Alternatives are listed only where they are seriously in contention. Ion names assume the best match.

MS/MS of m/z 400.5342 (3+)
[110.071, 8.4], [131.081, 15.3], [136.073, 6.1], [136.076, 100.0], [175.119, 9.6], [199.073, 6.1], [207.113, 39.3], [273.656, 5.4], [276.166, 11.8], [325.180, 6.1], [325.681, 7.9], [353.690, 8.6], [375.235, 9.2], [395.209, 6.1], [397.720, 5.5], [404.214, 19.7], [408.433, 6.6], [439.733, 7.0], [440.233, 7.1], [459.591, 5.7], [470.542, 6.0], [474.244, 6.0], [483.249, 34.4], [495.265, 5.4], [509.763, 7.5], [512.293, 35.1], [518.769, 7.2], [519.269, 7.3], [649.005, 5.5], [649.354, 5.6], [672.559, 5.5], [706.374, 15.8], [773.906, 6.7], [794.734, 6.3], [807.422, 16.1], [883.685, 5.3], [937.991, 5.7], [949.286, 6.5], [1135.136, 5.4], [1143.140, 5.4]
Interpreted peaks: 175.119 = y1, 276.166 = y2, 375.235 = y3, 512.293 = y4, 649.354 = y5, 325.180 = y5++, 706.374 = y6, 353.690 = y6++, 807.422 = y7, 404.214 = y7++, 439.733 = y8++, 483.249 = y9++, 518.769 = y10++, 495.265 = y4-NH3, 395.209 = y7-H2O++, 474.244 = y9-H2O++, 509.763 = y10-H2O++, 207.113 = a2, 110.071 = imm(H), 136.076 = imm(Y), 440.233 = y8++ 13C, 519.269 = y10++ 13C
Rank 1: YASATGHHVTR (prob. 99%)
PTMs: none | Molecular formula: C51H78N18O16 | Calculated monoisotopic mass: 1198.5843 Da | Share of listed intensity explained: 76% | Neutral mass: 1198.581 Da | Order not fixed by the main ion series: none

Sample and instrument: Derived from Chlamydomonas reinhardtii. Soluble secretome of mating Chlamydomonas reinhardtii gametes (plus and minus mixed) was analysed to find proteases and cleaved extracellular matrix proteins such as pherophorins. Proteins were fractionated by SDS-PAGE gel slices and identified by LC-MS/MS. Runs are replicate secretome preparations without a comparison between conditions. Sample conditions: material: soluble secretome of mating gametes; extract: SDS-PAGE gel slice, tryptic digest. Protease used: trypsin. Measurements were performed with Orbitrap Fusion as the instrument.